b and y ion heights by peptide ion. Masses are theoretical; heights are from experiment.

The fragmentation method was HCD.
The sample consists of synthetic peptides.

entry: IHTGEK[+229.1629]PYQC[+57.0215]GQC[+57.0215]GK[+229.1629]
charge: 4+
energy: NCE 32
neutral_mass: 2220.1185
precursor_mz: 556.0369
ms2:
  217.152: 3  # y2 2+
  251.150: 42  # b2
  297.168: 18  # y3 2+
  352.198: 16  # b3
  376.276: 20  # y1
  433.297: 91  # y2
  448.264: 63  # b6 2+
  469.723: 4  # y6 2+
  496.790: 7  # b7 2+
  500.920: 4  # b11 3+
  538.262: 12  # b5
  578.322: 37  # b8 2+
  593.328: 100  # y3
  642.351: 44  # b9 2+
  663.810: 5  # y9 2+
  721.386: 8  # y4
  722.366: 14  # b10 2+
  750.877: 14  # b11 2+
  778.408: 10  # y5
  814.906: 8  # b12 2+
  895.520: 5  # b6
  938.439: 6  # y6

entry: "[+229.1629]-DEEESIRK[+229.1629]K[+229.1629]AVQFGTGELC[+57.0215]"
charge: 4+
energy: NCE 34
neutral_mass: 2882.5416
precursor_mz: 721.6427
ms2:
  179.048: 100  # y1
  292.133: 20  # y2
  345.197: 11  # b1
  474.240: 2  # b2
  603.282: 3  # b3
  658.393: 2  # b11 3+
  701.079: 6  # b12 3+
  732.325: 2  # b4
  750.102: 3  # b13 3+
  769.109: 6  # b14 3+
  802.791: 5  # b15 3+
  804.110: 1  # y17 3+
  821.799: 13  # b16 3+
  864.813: 35  # b17 3+
  902.507: 4  # b18 3+
  1203.683: 1  # b15 2+
  1205.662: 2  # y17 2+

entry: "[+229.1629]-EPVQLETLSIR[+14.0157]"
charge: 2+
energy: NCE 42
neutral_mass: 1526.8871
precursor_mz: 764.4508
ms2:
  189.135: 85  # y1
  302.219: 9  # y2
  359.213: 100  # b1
  389.251: 6  # y3
  456.266: 14  # b2
  502.335: 6  # y4
  555.334: 25  # b3
  603.382: 16  # y5
  683.393: 39  # b4
  732.425: 8  # y6
  796.477: 10  # b5
  845.509: 9  # y7
  925.519: 12  # b6
  973.568: 7  # y8
  1026.567: 9  # b7
  1072.636: 4  # y9
  1169.689: 27  # y10

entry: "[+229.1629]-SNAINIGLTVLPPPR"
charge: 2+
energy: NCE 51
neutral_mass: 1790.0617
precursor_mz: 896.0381
ms2:
  175.119: 36  # y1
  272.172: 23  # y2
  317.202: 44  # b1
  369.224: 25  # y3
  431.245: 86  # b2
  466.277: 39  # y4
  475.295: 8  # y9 2+
  502.282: 100  # b3
  579.361: 5  # y5
  615.366: 46  # b4
  678.430: 2  # y6
  729.409: 76  # b5
  842.493: 11  # b6
  899.515: 22  # b7
  949.583: 1  # y9
  1012.599: 3  # b8

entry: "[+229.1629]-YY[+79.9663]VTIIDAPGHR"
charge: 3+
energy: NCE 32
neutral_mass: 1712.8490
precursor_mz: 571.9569
ms2:
  175.119: 13  # y1
  233.630: 27  # y4 2+
  269.148: 13  # y5 2+
  312.178: 3  # y2
  326.662: 3  # y6 2+
  369.199: 9  # y3
  383.204: 13  # y7 2+
  393.234: 5  # b1
  439.746: 2  # y8 2+
  466.252: 81  # y4
  537.289: 68  # y5
  636.263: 21  # b2
  652.316: 100  # y6
  735.332: 29  # b3
  765.400: 52  # y7
  836.379: 64  # b4
  878.484: 6  # y8
  949.463: 30  # b5
  979.532: 2  # y9
  1062.547: 2  # b6
  1177.574: 4  # b7
  1248.611: 1  # b8

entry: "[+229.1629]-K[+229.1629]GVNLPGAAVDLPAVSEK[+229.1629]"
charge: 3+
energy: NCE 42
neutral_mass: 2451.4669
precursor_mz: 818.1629
ms2:
  294.218: 2  # b1 2+
  322.728: 4  # b2 2+
  372.263: 13  # b3 2+
  376.276: 35  # y1
  429.284: 100  # b4 2+
  430.258: 3  # y6 2+
  485.826: 63  # b5 2+
  505.318: 18  # y2
  534.352: 6  # b6 2+
  562.863: 58  # b7 2+
  587.428: 10  # b1
  592.350: 57  # y3
  598.382: 63  # b8 2+
  633.900: 35  # b9 2+
  644.450: 7  # b2
  683.435: 5  # b10 2+
  691.419: 25  # y4
  740.948: 31  # b11 2+
  743.518: 7  # b3
  762.456: 16  # y5
  857.561: 37  # b4
  859.509: 51  # y6
  970.645: 20  # b5
  972.593: 7  # y7
  1087.620: 5  # y8
  1124.719: 2  # b7
  1186.688: 1  # y9
  1195.756: 3  # b8
  1257.725: 1  # y10
  1266.793: 2  # b9
  1480.889: 4  # b11
  1482.837: 1  # y13

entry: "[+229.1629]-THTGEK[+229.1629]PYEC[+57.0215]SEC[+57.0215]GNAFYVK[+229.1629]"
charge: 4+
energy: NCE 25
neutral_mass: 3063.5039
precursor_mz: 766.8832
ms2:
  319.707: 5  # y3 2+
  376.276: 29  # y1
  393.242: 4  # y4 2+
  475.344: 44  # y2
  556.827: 7  # b6 2+
  594.308: 2  # y8 2+
  626.642: 3  # b12 3+
  638.407: 57  # y3
  679.985: 5  # b13 3+
  686.885: 2  # b8 2+
  698.992: 4  # b14 3+
  737.007: 41  # b15 3+
  751.406: 7  # b9 2+
  760.686: 100  # b16 3+
  785.476: 30  # y4
  809.708: 27  # b17 3+
  831.422: 2  # b10 2+
  856.513: 7  # y5
  864.063: 11  # b18 3+
  874.938: 2  # b11 2+
  897.086: 2  # b19 3+
  939.459: 10  # b12 2+
  970.556: 1  # y6
  1019.474: 4  # b13 2+
  1027.577: 2  # y7
  1047.985: 3  # b14 2+
  1105.006: 10  # b15 2+
  1140.525: 23  # b16 2+
  1187.608: 1  # y8
  1214.059: 11  # b17 2+

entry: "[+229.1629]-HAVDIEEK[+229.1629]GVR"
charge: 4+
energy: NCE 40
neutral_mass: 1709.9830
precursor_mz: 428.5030
ms2:
  175.119: 24  # y1
  184.118: 27  # b1 2+
  219.637: 9  # b2 2+
  269.171: 2  # b3 2+
  274.187: 2  # y2
  326.684: 14  # b4 2+
  331.209: 5  # y3
  344.737: 13  # y4 2+
  367.229: 100  # b1
  409.258: 14  # y5 2+
  438.266: 57  # b2
  473.780: 22  # y6 2+
  530.322: 22  # y7 2+
  537.335: 5  # b3
  587.835: 22  # y8 2+
  637.369: 3  # y9 2+
  652.362: 20  # b4
  817.509: 1  # y5
  946.552: 2  # y6

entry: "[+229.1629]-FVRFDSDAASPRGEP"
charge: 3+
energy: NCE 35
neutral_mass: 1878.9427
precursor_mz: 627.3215
ms2:
  116.071: 24  # y1
  245.113: 4  # y2
  316.708: 12  # b3 2+
  377.239: 7  # b1
  447.755: 100  # b5 2+
  458.236: 2  # y4
  476.307: 8  # b2
  491.271: 6  # b6 2+
  548.785: 97  # b7 2+
  555.289: 14  # y5
  584.303: 8  # b8 2+
  619.822: 15  # b9 2+
  642.321: 20  # y6
  663.338: 25  # b10 2+
  702.829: 2  # y13 2+
  711.864: 2  # b11 2+
  713.358: 19  # y7
  784.395: 52  # y8
  899.422: 8  # y9
  986.454: 33  # y10
  1096.562: 4  # b7
  1101.481: 3  # y11
  1248.549: 2  # y12
  1325.669: 3  # b10

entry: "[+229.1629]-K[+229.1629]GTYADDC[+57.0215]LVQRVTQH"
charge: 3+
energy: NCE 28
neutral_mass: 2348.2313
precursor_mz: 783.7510
ms2:
  156.077: 100  # y1
  284.135: 7  # y2
  294.218: 4  # b1 2+
  373.252: 7  # b3 2+
  385.183: 14  # y3
  454.784: 14  # b4 2+
  484.251: 4  # y4
  490.302: 11  # b5 2+
  547.816: 50  # b6 2+
  570.801: 14  # y9 2+
  605.329: 57  # b7 2+
  628.314: 11  # y10 2+
  640.353: 7  # y5
  685.345: 29  # b8 2+
  685.828: 18  # y11 2+
  741.887: 29  # b9 2+
  768.411: 36  # y6
  791.421: 25  # b10 2+
  855.450: 11  # b11 2+
  867.480: 14  # y7
  933.501: 14  # b12 2+
  980.564: 7  # y8
  983.035: 11  # b13 2+
  1033.559: 18  # b14 2+
  1094.625: 7  # b6
  1097.588: 82  # b15 2+
  1140.594: 18  # y9
  1209.652: 7  # b7
  1255.621: 14  # y10